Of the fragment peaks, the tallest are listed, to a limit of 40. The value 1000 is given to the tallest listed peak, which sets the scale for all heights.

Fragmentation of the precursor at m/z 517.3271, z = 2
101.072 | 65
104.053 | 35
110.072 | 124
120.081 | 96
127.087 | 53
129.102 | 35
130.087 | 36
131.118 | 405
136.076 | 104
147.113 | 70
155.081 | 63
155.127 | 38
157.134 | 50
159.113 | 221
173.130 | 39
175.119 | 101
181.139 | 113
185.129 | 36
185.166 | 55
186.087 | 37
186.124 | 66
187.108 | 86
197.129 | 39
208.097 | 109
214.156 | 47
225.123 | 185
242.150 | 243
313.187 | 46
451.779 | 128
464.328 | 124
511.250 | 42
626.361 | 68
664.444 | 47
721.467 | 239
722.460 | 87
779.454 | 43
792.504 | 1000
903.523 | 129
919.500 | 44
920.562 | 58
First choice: LQAGSIAIVR(+6.02)
Confidence: 99%
Chemical formula: C39[13C]6H82N14O13
Precursor error: +0.9 ppm
Matched intensity: 52%
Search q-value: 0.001
Protein match: Mixed lineage kinase domain-like protein (MLKL, Q8NB16)
Location: 235-244
Stretches of unproven order: S5-I6, A7-V9
Marked peaks: 101.072 = imm. Q, 157.134 = internal IA-CO, 181.139 = y1, 185.129 = internal IA, 214.156 = a2, 225.123 = b2-NH3, 242.150 = b2, 313.187 = b3, 451.779 = y9-H2O++, 464.328 = y4, 664.444 = y6, 721.467 = y7, 792.504 = y8, 920.562 = y9

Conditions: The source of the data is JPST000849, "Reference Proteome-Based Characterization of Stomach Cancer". Taxonomy: Homo sapiens. Recorded for this sample: strain: SNU-1; material: cells; health: stomach cancer; fraction: fraction 7. The peptides result from digestion with trypsin. Tandem mass spectra were obtained on Q Exactive by means of HCD fragmentation.